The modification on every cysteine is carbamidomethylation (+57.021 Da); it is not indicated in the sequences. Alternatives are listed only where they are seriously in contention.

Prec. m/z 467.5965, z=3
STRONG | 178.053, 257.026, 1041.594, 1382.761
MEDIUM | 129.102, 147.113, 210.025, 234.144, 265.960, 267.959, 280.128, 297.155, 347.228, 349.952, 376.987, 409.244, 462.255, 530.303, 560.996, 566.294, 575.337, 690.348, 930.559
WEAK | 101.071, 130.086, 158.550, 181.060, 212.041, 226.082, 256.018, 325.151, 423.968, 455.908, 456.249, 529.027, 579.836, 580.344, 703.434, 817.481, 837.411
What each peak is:
147.113,y1 +K
234.144,y2 +S
347.228,y3 +L
462.255,y4 +D
575.337,y5 +L
703.434,y6 +K
817.481,y7 +N
409.244,y7++
930.559,y8 +L
530.303,y9++ +E
579.836,y10++ +V
129.102,y1-H2O
130.086,y1-NH3
1041.594,y9-H2O
226.082,b2-NH3
325.151,b3-NH3
566.294,b5-H2O
101.071,a1
Hits: {"QNVELNKLDLSK": "very high"}
Elemental formula: C60H105N17O21
Theoretical neutral mass: 1399.7671 Da
Precursor error: +0.4 ppm
Share of listed intensity explained: 43%
Backbone bonds with an ion: 10 of 11
Source protein: Ribosomal RNA large subunit methyltransferase I (rlmI, Q8XD85)
Measured neutral mass: 1399.768 Da
Order taken from the database: Q1-N2

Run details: Species: Escherichia coli. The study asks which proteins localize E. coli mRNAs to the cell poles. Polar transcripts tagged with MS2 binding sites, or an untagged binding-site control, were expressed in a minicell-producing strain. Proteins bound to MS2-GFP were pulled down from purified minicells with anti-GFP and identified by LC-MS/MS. Recorded for this sample: strain: chi1488 (minicell-producing); material: minicells (cell poles); extract: anti-GFP pull-down of MS2-GFP-bound RNA, on-bead tryptic digest. Peptides were generated by digestion with trypsin. What were the spectra measured on? Q Exactive Plus. Processing: isotope clusters collapsed and converted to charge 1; other peaks left as measured.